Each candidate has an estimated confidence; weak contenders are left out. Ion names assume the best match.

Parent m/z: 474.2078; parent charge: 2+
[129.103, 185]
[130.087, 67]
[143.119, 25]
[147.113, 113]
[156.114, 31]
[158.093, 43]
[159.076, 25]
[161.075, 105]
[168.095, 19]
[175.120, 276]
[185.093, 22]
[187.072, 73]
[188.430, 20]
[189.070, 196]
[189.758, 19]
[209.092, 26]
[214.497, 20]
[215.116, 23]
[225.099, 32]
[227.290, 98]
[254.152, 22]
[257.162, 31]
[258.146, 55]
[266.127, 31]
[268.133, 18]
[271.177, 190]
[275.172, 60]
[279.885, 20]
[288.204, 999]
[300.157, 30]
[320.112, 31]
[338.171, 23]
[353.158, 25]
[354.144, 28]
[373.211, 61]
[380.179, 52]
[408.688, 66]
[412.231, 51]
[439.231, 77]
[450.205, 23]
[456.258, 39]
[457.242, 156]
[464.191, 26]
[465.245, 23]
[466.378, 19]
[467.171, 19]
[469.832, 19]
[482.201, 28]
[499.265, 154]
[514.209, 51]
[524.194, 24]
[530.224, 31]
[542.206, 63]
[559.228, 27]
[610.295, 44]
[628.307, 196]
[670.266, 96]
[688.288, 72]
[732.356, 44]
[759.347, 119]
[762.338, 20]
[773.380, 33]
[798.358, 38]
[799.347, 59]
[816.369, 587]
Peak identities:
y1 147.113
y2 275.172
y3 412.231
y4 499.265
y5 628.307
y6 759.347
y6++ 380.179
y7 816.369
y7++ 408.688
b2 189.070
b3 320.112
y1-H2O 129.103
y1-NH3 130.087
y2-H2O 257.162
y2-NH3 258.146
y5-H2O 610.295
y7-H2O 798.358
y7-NH3 799.347
a2 161.075
SHQ internal 353.158
ESH internal 354.144
ESHQ internal 482.201
Rank 1: MGMESHQK - 99%
Modified residues: none | Chemical formula: C37H62N12O13S2 | Precursor error: +1.0 ppm | Intensity explained: 43% | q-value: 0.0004 | Termini: one end was not made by the enzyme | Residues the ladder does not order: none

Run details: Organism of origin: Arabidopsis thaliana. Sample details: strain: Col-0; material: seedlings, 7-day-old; extract: streptavidin pull-down of biotinylated proteins, on-bead trypsin digest. Digestion was done with trypsin. Peptides were fragmented with HCD and the spectra were recorded on Orbitrap Exploris 480.